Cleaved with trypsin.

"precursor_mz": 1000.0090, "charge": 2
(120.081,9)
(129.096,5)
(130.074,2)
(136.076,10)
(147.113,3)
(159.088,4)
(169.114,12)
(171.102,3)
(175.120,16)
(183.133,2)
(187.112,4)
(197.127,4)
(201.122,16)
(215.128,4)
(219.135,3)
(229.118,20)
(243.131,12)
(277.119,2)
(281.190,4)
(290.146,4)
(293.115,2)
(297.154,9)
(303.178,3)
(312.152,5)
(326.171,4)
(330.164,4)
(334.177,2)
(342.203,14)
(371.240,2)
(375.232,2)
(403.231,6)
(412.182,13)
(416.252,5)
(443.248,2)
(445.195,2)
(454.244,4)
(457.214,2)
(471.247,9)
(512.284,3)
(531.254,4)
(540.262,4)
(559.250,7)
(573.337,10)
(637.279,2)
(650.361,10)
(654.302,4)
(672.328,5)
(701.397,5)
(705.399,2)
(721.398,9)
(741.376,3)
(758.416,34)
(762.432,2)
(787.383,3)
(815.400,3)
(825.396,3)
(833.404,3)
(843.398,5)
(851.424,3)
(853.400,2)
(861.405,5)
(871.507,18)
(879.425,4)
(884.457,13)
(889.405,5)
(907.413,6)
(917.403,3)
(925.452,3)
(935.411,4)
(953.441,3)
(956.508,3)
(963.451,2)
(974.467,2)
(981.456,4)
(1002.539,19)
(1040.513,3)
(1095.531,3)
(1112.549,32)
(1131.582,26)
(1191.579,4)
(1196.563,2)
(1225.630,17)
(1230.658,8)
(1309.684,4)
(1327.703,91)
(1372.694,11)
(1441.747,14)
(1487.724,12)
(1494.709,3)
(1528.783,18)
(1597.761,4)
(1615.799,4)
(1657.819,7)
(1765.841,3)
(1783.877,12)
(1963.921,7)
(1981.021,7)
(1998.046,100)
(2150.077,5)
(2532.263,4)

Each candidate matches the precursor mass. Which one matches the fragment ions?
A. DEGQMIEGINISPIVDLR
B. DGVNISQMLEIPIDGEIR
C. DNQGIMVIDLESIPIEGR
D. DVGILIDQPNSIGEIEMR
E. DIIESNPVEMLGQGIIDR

Option E, DIIESNPVEMLGQGIIDR. How many b and y ions match? 2 for A, 1 for B, 1 for C, 1 for D and 18 for E.

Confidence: firm, 99%
Labelled peaks:
175.120 y1+ +R
290.146 y2+ +D
403.231 y3+ +I
573.337 y5+ +GI
701.397 y6+ +Q
758.416 y7+ +G
871.507 y8+ +L
1002.539 y9+ +M
1131.582 y10+ +E
1230.658 y11+ +V
1327.703 y12+ +P
1441.747 y13+ +N
1528.783 y14+ +S
1657.819 y15+ +E
229.118 b2+ +DI
342.203 b3+ +I
471.247 b4+ +E
672.328 b6+ +SN
1309.684 y12-H2O+
540.262 b5-H2O+
654.302 b6-H2O+
851.424 b8-NH3+
201.122 a2+
443.248 a4+
326.171 int PVE
457.214 int PVEM